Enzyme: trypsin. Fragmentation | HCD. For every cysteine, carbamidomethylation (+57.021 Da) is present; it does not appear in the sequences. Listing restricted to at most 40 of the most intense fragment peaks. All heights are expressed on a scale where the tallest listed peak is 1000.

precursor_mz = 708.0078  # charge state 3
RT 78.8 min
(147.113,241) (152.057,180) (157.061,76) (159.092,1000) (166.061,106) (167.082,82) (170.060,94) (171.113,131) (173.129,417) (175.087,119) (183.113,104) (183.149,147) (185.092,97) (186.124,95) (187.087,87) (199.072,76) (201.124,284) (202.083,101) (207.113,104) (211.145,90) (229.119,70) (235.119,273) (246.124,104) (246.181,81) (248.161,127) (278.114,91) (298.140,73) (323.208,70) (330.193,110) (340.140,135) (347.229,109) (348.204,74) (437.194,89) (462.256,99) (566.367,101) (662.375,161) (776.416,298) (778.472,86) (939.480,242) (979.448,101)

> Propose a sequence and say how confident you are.
IPHWTM[Oxidation]QSWYNSIDTVK
ID confidence: 95%
Next best: none close

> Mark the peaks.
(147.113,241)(y1) (152.057,180)(n/a) (157.061,76)(n/a) (159.092,1000)(Imm-W) (166.061,106)(n/a) (167.082,82)(n/a) (170.060,94)(n/a) (171.113,131)(n/a) (173.129,417)(int SI-CO) (175.087,119)(n/a) (183.113,104)(int SI-H2O) (183.149,147)(a2) (185.092,97)(n/a) (186.124,95)(n/a) (187.087,87)(n/a) (199.072,76)(n/a) (201.124,284)(int SI) (202.083,101)(int NS) (207.113,104)(n/a) (211.145,90)(b2) (229.119,70)(int ID) (235.119,273)(int PH) (246.124,104)(n/a) (246.181,81)(y2) (248.161,127)(n/a) (278.114,91)(int YN) (298.140,73)(n/a) (323.208,70)(n/a) (330.193,110)(b3-H2O) (340.140,135)(n/a) (347.229,109)(y3) (348.204,74)(b3) (437.194,89)(n/a) (462.256,99)(y4) (566.367,101)(n/a) (662.375,161)(y6) (776.416,298)(y7) (778.472,86)(n/a) (939.480,242)(y8) (979.448,101)(b8-H2O)